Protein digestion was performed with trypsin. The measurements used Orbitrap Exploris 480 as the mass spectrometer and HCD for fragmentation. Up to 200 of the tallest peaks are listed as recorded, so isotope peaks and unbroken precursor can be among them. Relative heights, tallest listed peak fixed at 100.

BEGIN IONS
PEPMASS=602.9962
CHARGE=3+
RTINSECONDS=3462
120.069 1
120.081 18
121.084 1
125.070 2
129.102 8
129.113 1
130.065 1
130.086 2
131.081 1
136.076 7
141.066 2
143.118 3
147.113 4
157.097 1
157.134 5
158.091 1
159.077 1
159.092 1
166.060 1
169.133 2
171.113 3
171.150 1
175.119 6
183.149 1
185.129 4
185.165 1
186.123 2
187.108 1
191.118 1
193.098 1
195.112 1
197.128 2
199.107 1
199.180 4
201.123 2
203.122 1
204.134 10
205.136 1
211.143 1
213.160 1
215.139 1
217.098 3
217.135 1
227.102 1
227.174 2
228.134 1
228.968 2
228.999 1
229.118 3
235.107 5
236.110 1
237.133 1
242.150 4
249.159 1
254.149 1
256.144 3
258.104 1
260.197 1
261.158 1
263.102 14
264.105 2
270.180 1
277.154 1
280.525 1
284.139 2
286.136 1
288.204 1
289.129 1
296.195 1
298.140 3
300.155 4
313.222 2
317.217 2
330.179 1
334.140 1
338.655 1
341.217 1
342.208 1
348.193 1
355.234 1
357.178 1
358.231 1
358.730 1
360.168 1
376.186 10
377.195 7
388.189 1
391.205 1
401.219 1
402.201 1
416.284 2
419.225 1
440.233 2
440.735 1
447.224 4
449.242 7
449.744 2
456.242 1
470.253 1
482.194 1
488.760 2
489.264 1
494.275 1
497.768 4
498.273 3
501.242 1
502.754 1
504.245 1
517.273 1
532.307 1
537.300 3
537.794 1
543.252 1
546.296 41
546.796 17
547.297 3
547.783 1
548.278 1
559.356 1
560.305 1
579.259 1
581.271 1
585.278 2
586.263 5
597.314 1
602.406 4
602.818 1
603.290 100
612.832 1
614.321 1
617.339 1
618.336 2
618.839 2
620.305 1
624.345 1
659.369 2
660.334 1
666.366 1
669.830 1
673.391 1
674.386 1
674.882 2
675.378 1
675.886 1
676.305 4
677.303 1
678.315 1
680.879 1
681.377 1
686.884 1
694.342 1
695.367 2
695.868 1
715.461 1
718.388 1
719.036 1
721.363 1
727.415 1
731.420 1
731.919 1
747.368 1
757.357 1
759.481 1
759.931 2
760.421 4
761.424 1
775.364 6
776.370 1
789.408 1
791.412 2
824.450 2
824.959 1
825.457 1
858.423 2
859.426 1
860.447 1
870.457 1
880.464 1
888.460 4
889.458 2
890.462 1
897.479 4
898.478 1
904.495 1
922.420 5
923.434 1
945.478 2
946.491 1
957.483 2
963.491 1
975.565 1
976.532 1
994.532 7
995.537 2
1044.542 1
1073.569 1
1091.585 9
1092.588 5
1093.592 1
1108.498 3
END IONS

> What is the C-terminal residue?
Lysine, symbol K.

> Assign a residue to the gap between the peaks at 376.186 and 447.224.
The residue mass of alanine (A) is 71.037, which matches the gap of 71.038.

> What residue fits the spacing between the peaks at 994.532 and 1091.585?
The gap comes to 97.053. The residue that fits is proline (P), residue mass 97.053.

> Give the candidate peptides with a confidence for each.
FDLAIGVPPHTGADVIGK
Confidence: confident

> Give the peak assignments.
y1 at 147.113 | y2 at 204.134 | y3 at 317.217 | y4 at 416.284 | y7 at 659.369 | y8 at 760.421 | y9 at 897.479 | y9++ at 449.242 | y10 at 994.532 | y10++ at 497.768 | y11 at 1091.585 | y11++ at 546.296 | y13++ at 624.345 | y14++ at 680.879 | b2 at 263.102 | b3 at 376.186 | b4 at 447.224 | b5 at 560.305 | y1-H2O at 129.102 | y1-NH3 at 130.086 | y2-H2O at 186.123 | y2-NH3 at 187.108 | y9-H2O++ at 440.233 | y10-H2O++ at 488.760 | y11-H2O at 1073.569 | a2 at 235.107 | a3 at 348.193 | a4 at 419.225 | prec-NH3+++ at 597.314 | int(TG-CO) at 131.081 | int(TG-H2O) at 141.066 | int(IG-CO) at 143.118 | int(GV) at 157.097 | int(LA-CO) at 157.134 | int(TG) at 159.077 | int(VP-CO) at 169.133 | int(IG) at 171.113 | int(LA) at 185.129 | int(VI-CO) at 185.165 | int(PP) at 195.112 | int(VP) at 197.128 | int(DL-CO) at 201.123 | int(VI) at 213.160 | int(DL) at 229.118 | int(AIG) at 242.150 | int(GVP) at 254.149 | int(IGV) at 270.180 | int(DLA) at 300.155 | int(AIGV) at 341.217 | int(LAIG) at 355.234 | imm F at 120.081 | imm F 13C at 121.084 | y2 13C at 205.136 | a2 13C at 236.110 | b2 13C at 264.105 | y9-H2O++ 13C at 440.735 | y9++ 13C at 449.744 | y10-H2O++ 13C at 489.264 | y10++ 13C at 498.273 | y11++ 13C at 546.796 | y11++ 13C2 at 547.297 | y14++ 13C at 681.377 | y8 13C at 761.424 | y9 13C at 898.478 | y10 13C at 995.537 | y11 13C at 1092.588 | y11 13C2 at 1093.592
Probable co-eluting peptide: RGTEGLIYLEDGTLLR/3 at m/z 602.66, with y1 at 175.119 | y2 at 288.204 | b5 at 501.242 | y5 at 559.356 | b6 at 614.321 | y6 at 674.386